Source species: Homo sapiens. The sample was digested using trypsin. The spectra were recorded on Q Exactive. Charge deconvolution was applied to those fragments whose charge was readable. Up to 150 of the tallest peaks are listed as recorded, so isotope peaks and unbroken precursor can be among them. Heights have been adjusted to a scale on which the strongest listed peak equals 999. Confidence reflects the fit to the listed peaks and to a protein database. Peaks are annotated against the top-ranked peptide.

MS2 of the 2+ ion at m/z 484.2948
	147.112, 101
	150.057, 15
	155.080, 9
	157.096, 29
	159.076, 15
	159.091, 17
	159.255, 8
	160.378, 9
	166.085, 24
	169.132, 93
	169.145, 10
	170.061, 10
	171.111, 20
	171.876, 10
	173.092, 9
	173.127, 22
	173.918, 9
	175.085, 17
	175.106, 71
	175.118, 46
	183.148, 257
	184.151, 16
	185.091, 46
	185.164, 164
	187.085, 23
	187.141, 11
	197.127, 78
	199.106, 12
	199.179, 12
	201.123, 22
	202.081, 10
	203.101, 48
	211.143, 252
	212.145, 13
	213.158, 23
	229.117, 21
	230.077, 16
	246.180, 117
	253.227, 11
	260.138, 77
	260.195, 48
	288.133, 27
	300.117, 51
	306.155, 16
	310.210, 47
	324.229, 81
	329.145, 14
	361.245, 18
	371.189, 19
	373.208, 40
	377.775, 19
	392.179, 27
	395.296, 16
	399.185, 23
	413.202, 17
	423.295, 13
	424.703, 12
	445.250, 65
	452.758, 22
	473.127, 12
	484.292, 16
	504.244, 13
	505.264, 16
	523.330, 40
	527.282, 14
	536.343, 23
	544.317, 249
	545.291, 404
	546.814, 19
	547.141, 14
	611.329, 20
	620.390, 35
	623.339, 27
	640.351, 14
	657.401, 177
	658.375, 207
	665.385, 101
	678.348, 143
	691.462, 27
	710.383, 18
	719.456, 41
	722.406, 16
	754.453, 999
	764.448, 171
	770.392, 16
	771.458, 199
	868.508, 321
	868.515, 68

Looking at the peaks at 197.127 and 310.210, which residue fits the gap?
Taking the difference yields 113.083, in agreement with leucine or isoleucine (L/I), residue mass 113.084.

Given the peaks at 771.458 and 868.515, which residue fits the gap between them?
The difference is 97.057, which corresponds to proline (P), residue mass 97.053.

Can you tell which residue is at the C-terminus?
The residue is lysine (K).

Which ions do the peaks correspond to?
147.112,y1 +K
246.180,y2 +V
545.291,y5 +PSD
658.375,y6 +L
771.458,y7 +L
868.515,y8 +P
197.127,b2 +VP
310.210,b3 +L
423.295,b4 +L
722.406,b7 +PSD
527.282,y5-H2O
169.132,a2
484.292,precursor^2
300.117,internal PSD
324.229,internal PLL
399.185,internal PSDV
413.202,internal LPSD
623.339,internal PLLPSD

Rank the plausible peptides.
VPLLPSDVK
Estimated confidence: 0.99

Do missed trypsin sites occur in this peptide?
There are none.

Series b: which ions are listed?
b2, b3, b4 and b7.

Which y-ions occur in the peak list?
y1, y2, y5, y6, y7 and y8.

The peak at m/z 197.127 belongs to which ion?
The ion at m/z 197.127 is b2, corresponding to the first 2 residues (VP), charge 1+.